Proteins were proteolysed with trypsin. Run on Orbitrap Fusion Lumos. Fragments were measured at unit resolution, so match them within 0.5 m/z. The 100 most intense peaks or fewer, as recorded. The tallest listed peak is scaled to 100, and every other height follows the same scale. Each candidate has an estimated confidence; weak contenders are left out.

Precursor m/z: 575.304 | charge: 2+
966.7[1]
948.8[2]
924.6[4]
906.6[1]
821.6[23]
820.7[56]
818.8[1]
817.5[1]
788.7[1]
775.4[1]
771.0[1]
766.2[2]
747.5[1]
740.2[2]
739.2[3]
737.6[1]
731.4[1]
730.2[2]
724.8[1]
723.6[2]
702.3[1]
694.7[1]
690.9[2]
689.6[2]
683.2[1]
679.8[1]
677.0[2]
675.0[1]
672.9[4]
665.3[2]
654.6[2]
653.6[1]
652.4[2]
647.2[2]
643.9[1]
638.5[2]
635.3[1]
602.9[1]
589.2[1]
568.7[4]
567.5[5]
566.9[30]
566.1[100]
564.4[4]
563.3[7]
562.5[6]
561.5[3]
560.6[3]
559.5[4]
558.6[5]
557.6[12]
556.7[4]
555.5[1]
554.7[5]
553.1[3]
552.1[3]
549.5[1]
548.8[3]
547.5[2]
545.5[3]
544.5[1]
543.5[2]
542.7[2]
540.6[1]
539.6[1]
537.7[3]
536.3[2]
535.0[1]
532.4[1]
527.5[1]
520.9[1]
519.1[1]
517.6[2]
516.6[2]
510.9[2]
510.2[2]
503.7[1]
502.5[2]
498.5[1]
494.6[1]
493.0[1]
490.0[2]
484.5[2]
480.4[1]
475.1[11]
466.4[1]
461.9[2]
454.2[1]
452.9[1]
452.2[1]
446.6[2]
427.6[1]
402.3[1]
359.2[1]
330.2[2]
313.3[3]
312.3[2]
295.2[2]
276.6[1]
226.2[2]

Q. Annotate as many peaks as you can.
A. 652.4 (y5), 820.7 (y7 +PA), 475.1 (y8²⁺ +K), 312.3 (b3-H2O), 313.3 (b3-NH3), 730.2 (b7-H2O), 566.1 (precursor-H2O²⁺), 821.6 (y7 M+1)

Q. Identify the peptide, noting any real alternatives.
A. SNKPASYLNR (highly likely)

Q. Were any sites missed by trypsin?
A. Zero missed sites.

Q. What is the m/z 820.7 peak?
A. m/z 820.7, ion y7, the last 7 residues (PASYLNR), charge 1+.